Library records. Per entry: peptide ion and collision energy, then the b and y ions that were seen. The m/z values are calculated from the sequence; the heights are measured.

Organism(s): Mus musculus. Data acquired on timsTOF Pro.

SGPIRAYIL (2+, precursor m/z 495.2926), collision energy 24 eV
408.249	63	y3
511.299	52	b5
582.336	18	b6
635.388	14	y5
745.399	100	b7
748.472	6	y6
845.524	82	y7
858.483	92	b8

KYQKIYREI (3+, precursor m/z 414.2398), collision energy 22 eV
331.205	37	b5 2+
411.248	26	y6 2+
412.737	36	b6 2+
417.246	23	y3
420.224	17	b3
475.277	15	y7 2+
490.787	32	b7 2+
548.319	11	b4
556.809	35	y8 2+
580.309	100	y4
693.393	18	y5
821.488	26	y6

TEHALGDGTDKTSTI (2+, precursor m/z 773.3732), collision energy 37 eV
368.156	42	b3
421.229	55	y4
549.324	35	y5
552.278	43	b5
609.299	41	b6
724.326	100	b7
765.399	54	y7
781.348	55	b8
822.420	48	y8
937.447	11	y9
994.469	64	y10

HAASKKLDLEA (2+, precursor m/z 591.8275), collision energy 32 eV
623.362	77	b6
688.388	100	y6
736.446	81	b7
816.483	40	y7
851.473	69	b8
903.515	27	y8
964.557	49	b9
974.552	80	y9
1045.589	66	y10

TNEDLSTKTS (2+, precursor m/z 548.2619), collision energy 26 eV
345.140	100	b3
460.167	53	b4
523.272	34	y5
636.356	86	y6
751.383	62	y7
880.426	42	y8
889.426	14	b8
994.469	70	y9

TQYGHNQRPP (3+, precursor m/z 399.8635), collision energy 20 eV
369.224	50	y3
374.696	90	y6 2+
403.207	49	y7 2+
484.738	94	y8 2+
497.283	46	y4
541.760	100	b9 2+
548.768	63	y9 2+
587.257	35	b5
611.326	95	y5
748.385	36	y6
805.406	8	y7

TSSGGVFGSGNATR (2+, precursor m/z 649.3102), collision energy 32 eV
461.247	100	y4
489.230	71	b6
518.268	80	y5
605.300	90	y6
636.299	27	b7
662.322	37	y7
809.390	46	y8
965.480	13	y10
1022.501	43	y11

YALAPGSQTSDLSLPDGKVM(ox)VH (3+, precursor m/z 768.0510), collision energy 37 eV
348.192	49	b3
402.181	23	y3
419.229	41	b4
449.726	37	y8 2+
501.249	11	y4
506.268	44	y9 2+
516.282	23	b5
549.784	45	y10 2+
629.344	23	y5
660.335	26	b7
686.365	21	y6
757.880	47	y14 2+
801.392	41	y7
821.909	31	y15 2+
865.425	55	y16 2+
893.936	27	y17 2+
898.445	60	y8
901.452	34	b18 2+
942.462	100	y18 2+
977.981	56	y19 2+
1011.529	21	y9
1034.523	16	y20 2+
1091.500	32	b11
1098.561	37	y10

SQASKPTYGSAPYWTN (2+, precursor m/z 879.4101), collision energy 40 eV
420.188	100	y3
502.262	27	b5
680.304	65	y5
700.362	52	b7
751.341	77	y6
863.426	44	b8
895.394	25	y8
1007.479	74	b10
1078.516	64	b11

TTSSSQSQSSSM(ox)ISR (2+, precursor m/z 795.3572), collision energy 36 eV
592.257	62	b6
696.334	100	y6
783.367	30	y7
911.425	13	y8
998.457	99	y9

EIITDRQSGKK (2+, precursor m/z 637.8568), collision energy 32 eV
356.218	36	b3
419.261	97	y4
457.266	58	b4
572.293	100	b5
703.421	66	y6
728.394	80	b6
818.448	21	y7
919.496	56	y8
943.484	69	b8
1000.506	34	b9
1032.580	90	y9

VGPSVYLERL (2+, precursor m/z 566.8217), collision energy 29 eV
341.182	22	b4
417.246	19	y3
440.250	22	b5
530.330	69	y4
603.314	21	b6
693.393	100	y5
792.461	25	y6
879.493	58	y7
976.546	28	y8
1033.568	42	y9

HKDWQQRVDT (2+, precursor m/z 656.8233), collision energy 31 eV
381.188	49	b3
567.267	50	b4
618.321	100	y5
823.385	9	b6
932.458	41	y7
1047.485	61	y8